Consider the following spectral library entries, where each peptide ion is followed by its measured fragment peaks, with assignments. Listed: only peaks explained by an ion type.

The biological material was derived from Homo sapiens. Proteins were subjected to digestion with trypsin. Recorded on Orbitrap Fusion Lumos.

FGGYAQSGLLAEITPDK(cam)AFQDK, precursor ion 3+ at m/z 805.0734
mz: 120.081; relInt: 253; ion: immonium F
mz: 136.076; relInt: 245; ion: immonium Y
mz: 177.102; relInt: 67; ion: a2
mz: 201.087; relInt: 89; ion: internal AE
mz: 205.097; relInt: 151; ion: b2
mz: 258.145; relInt: 81; ion: internal SGL
mz: 262.119; relInt: 263; ion: b3
mz: 278.112; relInt: 65; ion: internal GGY
mz: 349.150; relInt: 91; ion: internal GGYA
mz: 397.187; relInt: 364; ion: a4
mz: 425.182; relInt: 70; ion: b4
mz: 468.224; relInt: 116; ion: a5
mz: 496.220; relInt: 65; ion: b5
mz: 503.255; relInt: 195; ion: y8^2+
mz: 537.267; relInt: 78; ion: y4
mz: 553.777; relInt: 64; ion: y9^2+
mz: 608.305; relInt: 87; ion: y5
mz: 766.900; relInt: 63; ion: y13^2+
mz: 767.402; relInt: 65; ion: y13^2+ isotope
mz: 793.423; relInt: 159; ion: y6
mz: 851.956; relInt: 77; ion: y15^2+
mz: 852.458; relInt: 92; ion: y15^2+ isotope
mz: 881.416; relInt: 84; ion: b9
mz: 895.473; relInt: 162; ion: y16^2+
mz: 908.449; relInt: 108; ion: y7
mz: 950.990; relInt: 84; ion: y17-17^2+
mz: 959.498; relInt: 91; ion: y17^2+
mz: 987.497; relInt: 69; ion: y8-18
mz: 995.019; relInt: 120; ion: y18^2+
mz: 995.520; relInt: 200; ion: y18^2+ isotope
mz: 1005.501; relInt: 999; ion: y8
mz: 1106.549; relInt: 512; ion: y9
mz: 1194.572; relInt: 91; ion: b12
mz: 1219.633; relInt: 194; ion: y10
mz: 1348.676; relInt: 209; ion: y11
mz: 1419.716; relInt: 227; ion: y12
mz: 1532.796; relInt: 64; ion: y13
mz: 1533.795; relInt: 81; ion: y13 isotope
Conf.: 90%